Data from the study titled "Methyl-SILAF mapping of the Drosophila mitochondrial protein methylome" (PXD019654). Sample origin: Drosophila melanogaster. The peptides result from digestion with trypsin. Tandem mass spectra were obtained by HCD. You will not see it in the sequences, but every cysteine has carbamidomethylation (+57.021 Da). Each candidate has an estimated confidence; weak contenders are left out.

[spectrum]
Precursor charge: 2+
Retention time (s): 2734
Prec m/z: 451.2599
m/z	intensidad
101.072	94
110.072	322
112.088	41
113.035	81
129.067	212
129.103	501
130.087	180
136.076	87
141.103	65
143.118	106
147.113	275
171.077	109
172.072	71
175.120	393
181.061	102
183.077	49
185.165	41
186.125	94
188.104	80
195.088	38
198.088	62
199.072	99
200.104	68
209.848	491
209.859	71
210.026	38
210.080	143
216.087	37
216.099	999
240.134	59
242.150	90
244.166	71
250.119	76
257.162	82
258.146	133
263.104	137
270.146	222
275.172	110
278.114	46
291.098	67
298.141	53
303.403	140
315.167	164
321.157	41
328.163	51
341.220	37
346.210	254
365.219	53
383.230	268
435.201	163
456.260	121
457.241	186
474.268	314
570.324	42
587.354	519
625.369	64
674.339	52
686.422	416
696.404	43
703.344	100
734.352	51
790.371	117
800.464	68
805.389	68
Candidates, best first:
* TNVIQAQK [99%]
PTMs: none; Formula: C38H68N12O13; Monoisotopic mass: 900.5029 Da; Bond coverage: 7 of 7; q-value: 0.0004; Observed mass: 900.505 Da
Peak assignments: 147.11 is y1+, 275.17 is y2+, 346.21 is y3+, 474.27 is y4+, 587.35 is y5+, 686.42 is y6+, 800.46 is y7+, 216.10 is b2+, 315.17 is b3+, 129.10 is y1-H2O+, 130.09 is y1-NH3+, 257.16 is y2-H2O+, 258.15 is y2-NH3+, 456.26 is y4-H2O+, 457.24 is y4-NH3+, 570.32 is y5-NH3+, 198.09 is b2-H2O+, 199.07 is b2-NH3+, 298.14 is b3-NH3+, 188.10 is a2+, 200.10 is int. QA, 242.15 is int. IQ, 328.16 is int. QAQ, 341.22 is int. VIQ, 101.07 is Q immonium